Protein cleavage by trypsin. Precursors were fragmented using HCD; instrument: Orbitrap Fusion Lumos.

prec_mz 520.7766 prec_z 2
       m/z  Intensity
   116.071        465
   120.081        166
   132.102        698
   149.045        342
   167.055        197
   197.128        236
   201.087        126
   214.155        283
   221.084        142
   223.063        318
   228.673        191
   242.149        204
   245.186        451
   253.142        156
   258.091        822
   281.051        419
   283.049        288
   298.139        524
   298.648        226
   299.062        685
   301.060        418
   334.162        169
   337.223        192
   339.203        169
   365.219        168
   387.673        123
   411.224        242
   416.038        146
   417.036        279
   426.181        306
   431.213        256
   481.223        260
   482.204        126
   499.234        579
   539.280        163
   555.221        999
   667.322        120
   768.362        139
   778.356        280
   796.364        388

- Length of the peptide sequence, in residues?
  9 residues long.

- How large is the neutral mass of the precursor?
  Take the m/z, subtract 1.00728, multiply what remains by 2, and you get 1039.539 Da.

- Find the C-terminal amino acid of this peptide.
  L/I (leucine or isoleucine).

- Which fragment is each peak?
  * 555.22 = internal PC(cam)PAE
* 132.10 = y1
* 499.23 = b4
* 298.14 = internal PAE
* 245.19 = y2
* 796.36 = b7
* 426.18 = internal PC(cam)PA
* 214.16 = a2
* 778.36 = b7-18
* 481.22 = b4-18
* 411.22 = internal PAEL
* 242.15 = b2
* 339.20 = b3
* 482.20 = b4-17
* 667.32 = b6

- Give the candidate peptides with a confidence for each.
  QLPC(cam)PAELL
Reliability: 99%

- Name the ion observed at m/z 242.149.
  m/z 242.149 is b2: the first 2 residues (QL), charge 1+.

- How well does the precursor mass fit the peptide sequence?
  The theoretical value, m/z 520.7759, yields a relative error of +1.4 ppm.

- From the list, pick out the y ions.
  y1 and y2.

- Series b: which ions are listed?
  b2, b3, b4, b6 and b7.